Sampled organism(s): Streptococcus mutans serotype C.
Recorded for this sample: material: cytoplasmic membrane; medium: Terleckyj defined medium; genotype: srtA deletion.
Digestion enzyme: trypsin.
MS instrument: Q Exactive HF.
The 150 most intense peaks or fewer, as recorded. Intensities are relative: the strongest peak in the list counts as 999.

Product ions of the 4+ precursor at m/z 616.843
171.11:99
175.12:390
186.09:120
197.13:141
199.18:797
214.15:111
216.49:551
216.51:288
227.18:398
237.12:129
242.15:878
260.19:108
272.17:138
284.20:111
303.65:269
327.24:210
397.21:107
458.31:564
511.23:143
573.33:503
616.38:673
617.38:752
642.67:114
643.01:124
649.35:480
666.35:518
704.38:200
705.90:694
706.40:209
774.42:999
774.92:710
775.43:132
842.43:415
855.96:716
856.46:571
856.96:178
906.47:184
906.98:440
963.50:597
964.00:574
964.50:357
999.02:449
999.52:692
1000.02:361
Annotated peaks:
mz,ion
175.12,y(1) +R
458.31,y(4) +LVA
573.33,y(5) +D
842.43,y(8) +PGD
649.35,y(11)²⁺ +WLR
705.90,y(12)²⁺ +L
774.42,y(13)²⁺ +H
855.96,y(14)²⁺ +Y
906.47,y(15)²⁺ +T
963.50,y(16)²⁺ +N
642.67,y(16)³⁺
999.02,y(17)²⁺ +A
666.35,y(17)³⁺
242.15,b(3) +AGI
214.15,a(3)
171.11,internal-GI
186.09,internal-AN
199.18,internal-II-CO
227.18,internal-II
284.20,internal-GII
643.01,y(16)³⁺+i
706.40,y(12)²⁺+i
774.92,y(13)²⁺+i
856.46,y(14)²⁺+i
856.96,y(14)²⁺+2i
964.00,y(16)²⁺+i
964.50,y(16)²⁺+2i
999.52,y(17)²⁺+i
1000.02,y(17)²⁺+2i
Sequences that fit:
- AGIILANTYHLWLRPGDDLVAR (confidence 99%)
PTMs: none | Formula: C113H178N32O30 | Calculated monoisotopic mass: 2463.3387 Da | Bond coverage: 12 of 21 | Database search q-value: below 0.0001 | Precursor neutral mass: 2463.343 Da | Order not fixed by the main ion series: A1-I3, W12-R14, P15-D17, L19-A21